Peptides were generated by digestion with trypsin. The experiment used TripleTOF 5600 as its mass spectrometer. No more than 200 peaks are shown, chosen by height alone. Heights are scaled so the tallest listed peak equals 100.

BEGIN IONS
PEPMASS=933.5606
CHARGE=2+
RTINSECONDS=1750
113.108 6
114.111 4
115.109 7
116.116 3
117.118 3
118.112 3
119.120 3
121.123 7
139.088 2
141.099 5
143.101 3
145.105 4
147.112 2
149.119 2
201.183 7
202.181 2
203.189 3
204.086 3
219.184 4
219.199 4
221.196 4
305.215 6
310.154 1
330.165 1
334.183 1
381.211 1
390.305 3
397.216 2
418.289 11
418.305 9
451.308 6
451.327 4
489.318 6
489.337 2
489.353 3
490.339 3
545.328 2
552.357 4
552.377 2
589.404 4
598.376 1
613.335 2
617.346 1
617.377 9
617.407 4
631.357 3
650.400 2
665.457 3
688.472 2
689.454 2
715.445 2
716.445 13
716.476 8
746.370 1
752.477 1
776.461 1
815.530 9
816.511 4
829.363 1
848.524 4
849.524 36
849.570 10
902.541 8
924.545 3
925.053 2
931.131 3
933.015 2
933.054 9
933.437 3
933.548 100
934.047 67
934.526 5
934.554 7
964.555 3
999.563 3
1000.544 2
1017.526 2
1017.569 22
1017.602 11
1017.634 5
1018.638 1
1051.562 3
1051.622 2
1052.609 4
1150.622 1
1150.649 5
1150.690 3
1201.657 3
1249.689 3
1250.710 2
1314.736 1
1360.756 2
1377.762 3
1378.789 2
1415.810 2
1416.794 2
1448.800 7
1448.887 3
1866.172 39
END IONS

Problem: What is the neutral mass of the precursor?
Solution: Multiplying (m/z − 1.00728) by 2 gives a neutral mass of 1865.107 Da.

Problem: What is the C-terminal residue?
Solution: Lysine, written K.

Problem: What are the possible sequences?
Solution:
  (+304.21)-LAQVVSDPSLTK(+304.21): confident

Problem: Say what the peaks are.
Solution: tag reporter (113.108) | tag reporter (114.111) | tag reporter (115.109) | tag reporter (116.116) | tag reporter (117.118) | tag reporter (118.112) | tag reporter (119.120) | a1 (390.305) | b1 (418.289) | y1 (451.327) | b2 (489.337) | y2 (552.357) | a3 (589.404) | b3 (617.377) | y3 (665.457) | b4 (716.445) | y4 (752.477) | b5 (815.530) | y5 (849.524) | b6 (902.541) | parent-H2O^2 (924.545) | parent-H2O^2 M+1 (925.053) | parent^2 (933.548) | parent^2 M+1 (934.047) | parent^2 M+2 (934.554) | y6 (964.555) | b7-H2O (999.563) | b7-NH3 (1000.544) | b7 (1017.602) | y8 (1150.649) | b9 (1201.657) | b10 (1314.736) | y10-NH3 (1360.756) | y10 (1377.762) | b11 (1415.810) | y11 (1448.800)

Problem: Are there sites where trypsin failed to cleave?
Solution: None.